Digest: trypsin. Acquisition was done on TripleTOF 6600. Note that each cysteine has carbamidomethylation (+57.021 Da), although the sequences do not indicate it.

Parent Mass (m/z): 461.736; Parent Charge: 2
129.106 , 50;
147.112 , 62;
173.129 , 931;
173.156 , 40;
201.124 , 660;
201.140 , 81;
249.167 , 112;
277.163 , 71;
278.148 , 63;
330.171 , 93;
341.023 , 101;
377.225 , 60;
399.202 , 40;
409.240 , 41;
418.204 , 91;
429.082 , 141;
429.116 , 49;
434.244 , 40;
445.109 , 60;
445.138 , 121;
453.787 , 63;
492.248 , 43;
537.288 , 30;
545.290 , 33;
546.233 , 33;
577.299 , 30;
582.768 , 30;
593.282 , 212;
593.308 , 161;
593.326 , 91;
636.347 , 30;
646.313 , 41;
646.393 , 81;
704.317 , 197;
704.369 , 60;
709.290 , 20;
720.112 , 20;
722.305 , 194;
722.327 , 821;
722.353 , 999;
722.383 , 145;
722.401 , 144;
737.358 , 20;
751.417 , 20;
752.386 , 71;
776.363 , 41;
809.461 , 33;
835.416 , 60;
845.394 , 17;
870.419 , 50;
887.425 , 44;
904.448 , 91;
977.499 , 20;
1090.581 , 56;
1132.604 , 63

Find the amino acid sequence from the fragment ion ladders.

For the precursor at m/z 461.736 in charge state 2+, the neutral mass is 921.457 Da.

y ladder from the C-terminus, baseline water + proton = 19.018:
y1 147.112: +128.094 = K
y2 278.148: +131.036 = M
y3 377.225: +99.077 = V
y4 492.248: +115.023 = D
y5 593.308: +101.060 = T
y7 835.416: +242.108 = a gap, perhaps E + L/I, or N + Q
Delta mass, final y ion to intact peptide (MH+): 87.05 = S

Start at 1.007 (a proton) and follow the b series from the N-terminus:
b2 201.124: +200.117 = a gap, perhaps L/I + S, or T + V
b3 330.171: +129.047 = E
b5 546.233: +216.062 = a gap, perhaps D + T, or E + S
Going from the last b ion to the whole peptide (MH+ minus water): 358.22 = an open gap

Across the two ladders, b 201.124 to the complement of y 835.416: 113.07 = L/I

The peptide SLETDVMK is the match, with a theoretical mass of 921.448 Da. The mass differences alone cannot distinguish L from I.

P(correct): 0.90
Annotated peaks: 147.112: y(1); 278.148: y(2); 377.225: y(3); 492.248: y(4); 593.308: y(5); 722.327: y(6); 835.416: y(7); 418.204: y(7)^2; 201.124: b(2); 330.171: b(3); 546.233: b(5); 776.363: b(7); 704.317: y(6)-H2O; 173.129: a(2)